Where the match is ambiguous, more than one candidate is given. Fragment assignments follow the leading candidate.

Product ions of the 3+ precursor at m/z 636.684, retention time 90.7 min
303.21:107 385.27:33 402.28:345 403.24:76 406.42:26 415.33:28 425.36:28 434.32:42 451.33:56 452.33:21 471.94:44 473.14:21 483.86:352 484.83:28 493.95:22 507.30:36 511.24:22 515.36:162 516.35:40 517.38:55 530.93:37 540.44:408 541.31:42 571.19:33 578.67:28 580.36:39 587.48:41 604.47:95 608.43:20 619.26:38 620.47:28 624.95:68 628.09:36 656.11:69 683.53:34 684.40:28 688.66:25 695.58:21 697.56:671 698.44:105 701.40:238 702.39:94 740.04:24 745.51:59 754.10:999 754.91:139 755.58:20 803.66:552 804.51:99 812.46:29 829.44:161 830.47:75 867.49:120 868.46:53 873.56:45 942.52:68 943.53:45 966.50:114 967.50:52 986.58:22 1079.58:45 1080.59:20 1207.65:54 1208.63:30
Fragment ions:
- 303.21: y2 +QR
- 402.28: y3 +V
- 515.36: y4 +I
- 701.40: y5 +W
- 829.44: y6 +Q
- 942.52: y7 +L
- 471.94: y7(2+)
- 507.30: b2 +(tmtpro)-AM
- 608.43: b3 +T
- 867.49: b6 +GSD
- 966.50: b7 +V
- 483.86: b7(2+)
- 1079.58: b8 +L
- 540.44: b8(2+)
- 1207.65: b9 +Q
- 604.47: b9(2+)
- 697.56: b10(2+) +W
- 754.10: b11(2+) +I
- 803.66: b12(2+) +V
- 385.27: y3-NH3
- 812.46: y6-NH3
- 580.36: a3
- 403.24: y3 M+1
- 516.35: y4 M+1
- 702.39: y5 M+1
- 830.47: y6 M+1
- 868.46: b6 M+1
- 943.53: y7 M+1
- 967.50: b7 M+1
- 1080.59: b8 M+1
- 1208.63: b9 M+1
Sequence: (tmtpro)-AMTGSDVLQWIVQR
Probability: 0.99
Could also be: none
Mods: a TMTpro tag on the N-terminus; Bond coverage: 9 of 13; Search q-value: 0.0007; Organism: Homo sapiens; Measured neutral mass: 1907.030 Da; Order taken from the database: A1-M2, G4-D6, Q13-R14

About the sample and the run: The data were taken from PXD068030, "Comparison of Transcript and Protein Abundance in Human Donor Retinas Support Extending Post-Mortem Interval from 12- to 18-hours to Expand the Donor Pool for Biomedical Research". In terms of species, the sample is from Homo sapiens. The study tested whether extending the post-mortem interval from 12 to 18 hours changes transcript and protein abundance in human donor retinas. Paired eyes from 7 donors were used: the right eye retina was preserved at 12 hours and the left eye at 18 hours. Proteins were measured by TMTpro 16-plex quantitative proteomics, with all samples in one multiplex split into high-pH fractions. Sample conditions: material: retina (macular punch inferior to fovea); mixed in multiplex: post-mortem interval 12 h and 18 h, 7 donors; fraction: high pH fraction 32% acetonitrile. Protease: trypsin. Mass spectrometer: Orbitrap Eclipse. Fragmentation method: CID. Expect fragment mass errors of up to 0.5 m/z.